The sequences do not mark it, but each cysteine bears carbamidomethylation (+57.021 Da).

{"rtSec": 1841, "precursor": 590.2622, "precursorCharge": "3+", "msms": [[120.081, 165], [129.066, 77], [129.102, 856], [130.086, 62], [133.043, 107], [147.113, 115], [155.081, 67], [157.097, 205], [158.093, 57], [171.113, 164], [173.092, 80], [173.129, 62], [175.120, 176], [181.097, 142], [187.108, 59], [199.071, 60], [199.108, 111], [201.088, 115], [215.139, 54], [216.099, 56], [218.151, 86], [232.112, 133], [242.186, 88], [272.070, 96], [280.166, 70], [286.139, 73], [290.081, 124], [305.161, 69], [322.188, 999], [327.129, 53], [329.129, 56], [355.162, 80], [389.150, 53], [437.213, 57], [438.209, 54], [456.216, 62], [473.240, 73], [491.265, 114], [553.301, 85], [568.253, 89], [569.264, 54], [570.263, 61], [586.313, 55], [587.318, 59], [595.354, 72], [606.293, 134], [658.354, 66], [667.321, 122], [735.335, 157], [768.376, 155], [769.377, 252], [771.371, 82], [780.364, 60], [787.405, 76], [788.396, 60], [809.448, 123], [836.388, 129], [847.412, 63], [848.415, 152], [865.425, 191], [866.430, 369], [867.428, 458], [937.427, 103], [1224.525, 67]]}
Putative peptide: (+43.01)-IECVSAETTEDCIAK
Confidence in the match: 0.85
Modified residues: carbamylation on the N-terminus | Explained intensity: 27% | Cleavages seen: 11 of 14 | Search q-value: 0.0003 | Protein: Serotransferrin (TF, P02787) | Protein positions: 385-399 | Measured neutral mass: 1767.765 Da | Order not fixed by the main ion series: C3-V4, A6-E7, C12-I13
Marked peaks: 129.102 (a1), 157.097 (b1), 735.335 (y6), 606.293 (y5), 836.388 (y7), 147.113 (y1), 491.265 (y4), 133.043 (immonium C(cam)), 937.427 (y8), 218.151 (y2), 286.139 (b2), 1224.525 (y11), 130.086 (y1-NH3), 569.264 (y10 2+), 389.150 (int. ECV)

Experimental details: Sample origin: Homo sapiens. Recorded for this sample: material: serum; clinical group: HLA-conferred type 1 diabetes risk. The protease used was trypsin. MS2 spectra: HCD, acquired on Q Exactive HF.